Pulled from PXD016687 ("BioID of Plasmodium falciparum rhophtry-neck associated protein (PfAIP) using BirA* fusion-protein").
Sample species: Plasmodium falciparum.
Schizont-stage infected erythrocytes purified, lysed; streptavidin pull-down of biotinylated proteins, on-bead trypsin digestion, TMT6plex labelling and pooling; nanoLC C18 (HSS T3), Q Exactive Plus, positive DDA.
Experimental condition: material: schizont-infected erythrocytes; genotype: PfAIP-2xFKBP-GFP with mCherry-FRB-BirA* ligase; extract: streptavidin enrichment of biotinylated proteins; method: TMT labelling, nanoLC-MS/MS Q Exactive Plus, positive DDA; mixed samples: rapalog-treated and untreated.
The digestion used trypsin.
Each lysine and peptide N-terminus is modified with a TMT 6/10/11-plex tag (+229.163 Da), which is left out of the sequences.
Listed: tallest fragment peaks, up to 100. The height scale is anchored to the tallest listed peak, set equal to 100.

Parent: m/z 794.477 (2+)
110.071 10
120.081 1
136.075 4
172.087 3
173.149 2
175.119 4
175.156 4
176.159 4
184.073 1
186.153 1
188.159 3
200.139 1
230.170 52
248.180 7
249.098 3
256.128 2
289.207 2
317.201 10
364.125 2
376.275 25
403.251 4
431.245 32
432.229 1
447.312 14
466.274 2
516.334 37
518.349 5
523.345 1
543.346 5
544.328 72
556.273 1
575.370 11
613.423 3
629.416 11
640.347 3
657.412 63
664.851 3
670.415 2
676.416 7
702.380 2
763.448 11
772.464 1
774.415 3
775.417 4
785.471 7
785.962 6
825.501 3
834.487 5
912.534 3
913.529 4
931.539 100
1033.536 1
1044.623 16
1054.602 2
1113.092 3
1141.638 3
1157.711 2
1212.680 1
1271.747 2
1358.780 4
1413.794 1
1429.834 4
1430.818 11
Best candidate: SNIIPASTGAAK (99%)
Modified residues: only the fixed ones; Cleavages seen: 11 of 11; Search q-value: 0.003; Specificity: one end was not made by the enzyme
Ion assignments: 376.275 (y1) | 447.312 (y2) | 518.349 (y3) | 575.370 (y4) | 676.416 (y5) | 763.448 (y6) | 834.487 (y7) | 931.539 (y8) | 466.274 (y8^2+) | 1044.623 (y9) | 1157.711 (y10) | 1271.747 (y11) | 317.201 (b1) | 431.245 (b2) | 544.328 (b3) | 657.412 (b4) | 825.501 (b6) | 912.534 (b7) | 1141.638 (b10) | 1212.680 (b11) | 913.529 (y8-H2O) | 289.207 (a1) | 403.251 (a2) | 516.334 (a3) | 629.416 (a4) | 785.471 (precursor-H2O^2+) | 785.962 (precursor-NH3^2+) | 256.128 (int. PAS) | 230.170 (cleaved tag)